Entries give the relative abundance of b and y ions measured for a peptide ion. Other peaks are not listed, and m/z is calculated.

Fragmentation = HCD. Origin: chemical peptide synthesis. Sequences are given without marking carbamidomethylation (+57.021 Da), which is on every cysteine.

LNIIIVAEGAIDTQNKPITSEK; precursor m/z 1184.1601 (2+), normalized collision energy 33
	147.113=4 "y1"
	228.134=80 "b2"
	341.218=100 "b3"
	363.187=7 "y3"
	454.302=55 "b4"
	464.235=10 "y4"
	567.386=18 "b5"
	577.319=2 "y5"
	666.455=4 "b6"
	674.372=44 "y6"
	737.492=2 "b7"
	802.467=12 "y7"
	851.436=2 "y16(2+)"
	866.535=2 "b8"
	916.510=8 "y8"
	923.556=2 "b9"
	957.513=3 "y18(2+)"
	994.593=4 "b10"
	1014.055=2 "y19(2+)"
	1044.568=3 "y9"
	1145.616=21 "y10"
	1260.643=19 "y11"
	1373.727=10 "y12"
	1444.764=9 "y13"
	1501.786=26 "y14"
	1630.828=14 "y15"
	1701.865=22 "y16"
	1800.934=15 "y17"
	1914.018=7 "y18"

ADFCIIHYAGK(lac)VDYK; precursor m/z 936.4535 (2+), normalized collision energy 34
	147.113=44 "y1"
	187.071=14 "b2"
	310.176=100 "y2"
	334.140=22 "b3"
	425.203=38 "y3"
	524.271=19 "y4"
	576.788=9 "y9(2+)"
	724.388=6 "y5"
	781.409=23 "y6"
	852.446=43 "y7"
	1015.509=48 "y8"
	1020.461=4 "b8"
	1148.519=18 "b10"
	1152.568=62 "y9"
	1265.652=32 "y10"
	1378.737=8 "y11"

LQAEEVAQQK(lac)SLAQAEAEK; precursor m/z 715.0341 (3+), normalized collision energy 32
	147.113=22 "y1"
	242.150=67 "b2"
	276.155=16 "y2"
	313.187=20 "b3"
	338.169=4 "y6(2+)"
	347.193=29 "y3"
	373.688=2 "y7(2+)"
	430.230=2 "y8(2+)"
	442.230=12 "b4"
	473.746=1 "y9(2+)"
	476.235=19 "y4"
	547.272=30 "y5"
	571.272=14 "b5"
	573.804=7 "y10(2+)"
	599.309=8 "b10(2+)"
	637.833=3 "y11(2+)"
	642.825=1 "b11(2+)"
	670.341=28 "b6"
	675.331=32 "y6"
	701.862=2 "y12(2+)"
	741.378=13 "b7"
	746.368=73 "y7"
	798.915=1 "b14(2+)"
	851.436=2 "y15(2+)"
	859.452=29 "y8"
	869.436=16 "b8"
	915.958=1 "y16(2+)"
	934.473=1 "b17(2+)"
	946.484=100 "y9"
	997.495=22 "b9"
	1146.600=32 "y10"
	1197.611=2 "b10"
	1274.659=8 "y11"
	1284.643=2 "b11"
	1402.717=2 "y12"
	1468.764=1 "b13"
	1473.754=3 "y13"
	1830.908=1 "y16"

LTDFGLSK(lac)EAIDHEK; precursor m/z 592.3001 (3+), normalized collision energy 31
	147.113=95 "y1"
	207.111=6 "y3(2+)"
	215.139=88 "b2"
	276.155=20 "y2"
	321.166=23 "y5(2+)"
	330.166=47 "b3"
	413.214=57 "y3"
	528.241=66 "y4"
	532.269=7 "b9(2+)"
	534.256=31 "b5"
	564.780=35 "y9(2+)"
	621.322=14 "y10(2+)"
	641.325=29 "y5"
	649.833=62 "y11(2+)"
	712.362=54 "y6"
	723.367=19 "y12(2+)"
	750.372=2 "b13(2+)"
	780.881=45 "y13(2+)"
	831.404=24 "y14(2+)"
	841.405=41 "y7"
	1041.521=20 "y8"
	1063.531=3 "b9"
	1128.553=100 "y9"
	1241.637=22 "y10"
	1298.659=18 "y11"

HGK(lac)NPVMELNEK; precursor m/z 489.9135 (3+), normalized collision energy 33
	147.113=24 "y1"
	195.088=5 "b2"
	255.127=14 "b4(2+)"
	276.155=6 "y2"
	303.653=5 "b5(2+)"
	390.198=11 "y3"
	395.204=7 "b3"
	480.247=1 "y8(2+)"
	503.282=12 "y4"
	509.247=100 "b4"
	606.299=2 "b5"
	632.325=10 "y5"
	705.368=5 "b6"
	763.365=45 "y6"
	862.434=2 "y7"